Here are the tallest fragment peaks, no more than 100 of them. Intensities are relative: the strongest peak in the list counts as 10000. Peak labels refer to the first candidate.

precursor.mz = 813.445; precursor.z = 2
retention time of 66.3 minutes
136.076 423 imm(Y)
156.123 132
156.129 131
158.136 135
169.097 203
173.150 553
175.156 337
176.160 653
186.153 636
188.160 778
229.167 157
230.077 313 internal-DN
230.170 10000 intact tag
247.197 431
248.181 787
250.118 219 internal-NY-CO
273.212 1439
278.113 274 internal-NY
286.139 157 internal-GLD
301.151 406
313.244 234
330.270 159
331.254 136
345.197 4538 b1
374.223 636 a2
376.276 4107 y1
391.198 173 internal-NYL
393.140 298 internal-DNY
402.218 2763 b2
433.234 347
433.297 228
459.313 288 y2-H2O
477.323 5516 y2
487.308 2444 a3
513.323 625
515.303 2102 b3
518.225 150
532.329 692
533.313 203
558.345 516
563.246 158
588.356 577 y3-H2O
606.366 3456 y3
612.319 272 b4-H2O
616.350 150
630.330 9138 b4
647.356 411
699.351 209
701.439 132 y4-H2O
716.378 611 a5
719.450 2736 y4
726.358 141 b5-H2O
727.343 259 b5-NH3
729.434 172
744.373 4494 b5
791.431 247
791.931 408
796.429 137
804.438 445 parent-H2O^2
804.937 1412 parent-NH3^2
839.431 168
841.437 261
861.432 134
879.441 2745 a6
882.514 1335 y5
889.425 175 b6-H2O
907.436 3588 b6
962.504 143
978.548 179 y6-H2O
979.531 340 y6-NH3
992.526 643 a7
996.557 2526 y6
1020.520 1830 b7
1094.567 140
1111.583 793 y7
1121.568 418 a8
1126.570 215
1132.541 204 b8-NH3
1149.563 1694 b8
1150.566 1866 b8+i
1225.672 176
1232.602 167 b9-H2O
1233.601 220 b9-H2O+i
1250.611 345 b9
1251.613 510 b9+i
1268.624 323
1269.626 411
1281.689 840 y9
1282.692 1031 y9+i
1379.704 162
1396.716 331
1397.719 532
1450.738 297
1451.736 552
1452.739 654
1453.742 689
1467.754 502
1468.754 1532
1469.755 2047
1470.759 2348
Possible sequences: {"[TMT6plex]-DGLDNYLETK[TMT6plex]": 0.99}
PTMs: a TMT 6/10/11-plex tag on the N-terminus and a TMT 6/10/11-plex tag on K10
Chemical formula: C66[13C]8H118N14[15N]2O24
Calculated mass: 1624.8714 Da
Bond coverage: 9 of 9
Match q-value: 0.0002
Precursor neutral mass: 1624.875 Da
Order not shown by the fragments: none

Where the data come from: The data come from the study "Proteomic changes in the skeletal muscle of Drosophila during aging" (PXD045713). Sample species: Drosophila melanogaster. Experimental condition: run type: fraction series; strain: w1118; material: thorax (skeletal muscle), male; mixed conditions: age 1 week and 8 weeks; fraction: 8. The digesting enzyme was trypsin. These are HCD spectra acquired on Orbitrap Fusion.